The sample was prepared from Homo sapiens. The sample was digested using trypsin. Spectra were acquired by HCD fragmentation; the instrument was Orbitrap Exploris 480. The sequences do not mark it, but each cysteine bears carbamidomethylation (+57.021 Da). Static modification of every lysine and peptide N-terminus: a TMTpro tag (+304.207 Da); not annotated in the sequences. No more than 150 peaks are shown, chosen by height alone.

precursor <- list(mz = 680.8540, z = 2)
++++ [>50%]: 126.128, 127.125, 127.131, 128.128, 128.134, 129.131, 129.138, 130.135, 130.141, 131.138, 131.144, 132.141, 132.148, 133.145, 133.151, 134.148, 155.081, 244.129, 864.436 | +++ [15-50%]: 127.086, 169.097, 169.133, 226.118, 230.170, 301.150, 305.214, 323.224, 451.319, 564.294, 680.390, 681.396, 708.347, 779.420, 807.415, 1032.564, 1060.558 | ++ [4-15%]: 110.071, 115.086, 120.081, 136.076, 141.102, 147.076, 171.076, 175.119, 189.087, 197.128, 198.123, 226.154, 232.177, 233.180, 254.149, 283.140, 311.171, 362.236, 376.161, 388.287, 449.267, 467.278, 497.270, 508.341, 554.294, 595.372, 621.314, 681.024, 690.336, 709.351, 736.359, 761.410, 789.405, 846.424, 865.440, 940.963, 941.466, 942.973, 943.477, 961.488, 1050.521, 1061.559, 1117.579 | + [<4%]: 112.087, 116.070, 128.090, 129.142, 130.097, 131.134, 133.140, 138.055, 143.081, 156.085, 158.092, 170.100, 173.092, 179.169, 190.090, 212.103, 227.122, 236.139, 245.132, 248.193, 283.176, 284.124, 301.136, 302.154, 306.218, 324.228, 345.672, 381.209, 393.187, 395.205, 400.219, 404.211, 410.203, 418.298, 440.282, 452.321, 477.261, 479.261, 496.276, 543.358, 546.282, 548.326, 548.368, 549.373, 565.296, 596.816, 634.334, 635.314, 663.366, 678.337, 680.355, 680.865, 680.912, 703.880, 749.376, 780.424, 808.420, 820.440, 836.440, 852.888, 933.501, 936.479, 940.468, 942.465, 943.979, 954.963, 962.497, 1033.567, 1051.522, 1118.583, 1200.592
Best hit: GSDGSVGPVGPAG - 99%
Modified residues: only the fixed ones; Error: -1.5 ppm; Share of listed intensity explained: 82%; Protein: Collagen alpha-2(I) chain (COL1A2, P08123); Position in protein: 235-247; Cleavage: one end was not made by the enzyme; Residues whose order the peaks leave open: A12-G13
Identified fragments: y2 at 147.076, y3 at 244.129, y4 at 301.150, y5 at 400.219, y6 at 497.270, y7 at 554.294, b1 at 362.236, b2 at 449.267, b3 at 564.294, b4 at 621.314, b5 at 708.347, b6 at 807.415, b7 at 864.436, b8 at 961.488, b9 at 1060.558, b10 at 1117.579, y3-H2O at 226.118, y4-H2O at 283.140, b3-H2O at 546.282, b5-H2O at 690.336, b6-H2O at 789.405, b7-H2O at 846.424, a5 at 680.355, a6 at 779.420, a7 at 836.440, a9 at 1032.564, int. GP-CO at 127.086, int. PA-CO at 141.102, int. GP at 155.081, int. PA at 169.097, int. PV-CO at 169.133, int. PV at 197.128, int. VGP at 254.149, int. GPVG at 311.171, tag ion at 305.214, reporter at 126.128, reporter at 127.125, reporter at 127.131, reporter at 128.128, reporter at 128.134, reporter at 129.131, reporter at 129.138, reporter at 129.142, reporter at 130.135, reporter at 130.141, reporter at 131.134, reporter at 131.138, reporter at 131.144, reporter at 132.141, reporter at 132.148, reporter at 133.140, reporter at 133.145, reporter at 133.151, reporter at 134.148, int. GP-CO 13C at 128.090, int. GP 13C at 156.085, int. PA 13C at 170.100, y3-H2O 13C at 227.122, y3 13C at 245.132, y4 13C at 302.154, tag ion 13C at 306.218, b3 13C at 565.296, b5 13C at 709.351, a6 13C at 780.424, b6 13C at 808.420, b7 13C at 865.440, b8 13C at 962.497, a9 13C at 1033.567, b9 13C at 1061.559, b10 13C at 1118.583